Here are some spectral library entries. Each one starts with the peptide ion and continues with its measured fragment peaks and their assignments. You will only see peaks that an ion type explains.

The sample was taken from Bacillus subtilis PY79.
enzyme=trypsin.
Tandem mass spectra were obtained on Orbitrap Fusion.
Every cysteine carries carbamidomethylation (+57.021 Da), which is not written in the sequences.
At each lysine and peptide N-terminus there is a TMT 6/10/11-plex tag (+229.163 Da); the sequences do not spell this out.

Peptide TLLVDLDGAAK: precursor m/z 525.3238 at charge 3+
230.170 212 intact tag
331.218 86 b1
376.277 408 y1
444.303 312 b2
447.314 501 y2
518.352 197 y3
529.393 46 a3
557.388 607 b3
575.373 197 y4
656.457 222 b4
690.401 303 y5
771.484 999 b5
884.568 64 b6
Assignment confidence: secure, 99%

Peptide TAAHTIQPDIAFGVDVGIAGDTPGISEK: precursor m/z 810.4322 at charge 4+
110.071 132 immonium H
120.081 664 immonium F
155.082 135 int(PG)
201.124 96 int(IS)
213.087 107 int(PD)
230.170 640 intact tag
272.125 105 int(GVD)
326.172 100 int(PDI)
371.157 111 int(GDTP)
376.277 690 y1
473.294 120 b3
505.319 201 y2
592.352 565 y3
610.353 94 b4
693.389 144 b5-H2O
762.457 151 y5
824.485 282 b6
859.511 999 y6
952.543 990 b7
1132.613 138 y9
1164.624 779 b9
1249.710 156 a10
1277.709 558 b10
1330.731 135 b11-H2O
1348.746 906 b11
1552.835 429 b13
1766.935 372 b15
Assignment confidence: probable, 90%

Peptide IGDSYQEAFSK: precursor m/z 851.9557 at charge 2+
136.076 88 immonium Y
230.171 999 intact tag
315.260 147 a1
343.255 119 b1
376.277 231 y1
463.309 136 y2
515.304 314 b3
602.336 94 b4
610.378 87 y3
681.415 105 y4
737.405 92 a5
765.400 72 b5
810.458 52 y5
893.460 112 b6
994.508 55 a7
1022.503 171 b7
1093.539 94 b8
1188.614 70 y8
Assignment confidence: secure, 99%

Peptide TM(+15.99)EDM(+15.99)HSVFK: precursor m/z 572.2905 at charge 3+
110.072 747 immonium H
230.171 734 intact tag
376.277 673 y1
523.346 999 y2
622.415 606 y3
658.327 895 b4-CH4SO
709.447 935 y4
722.325 470 b4
805.362 402 b5-CH4SO
846.503 131 y5
869.359 120 b5
942.423 93 b6-CH4SO
1029.453 110 b7-CH4SO
Assignment confidence: secure, 99%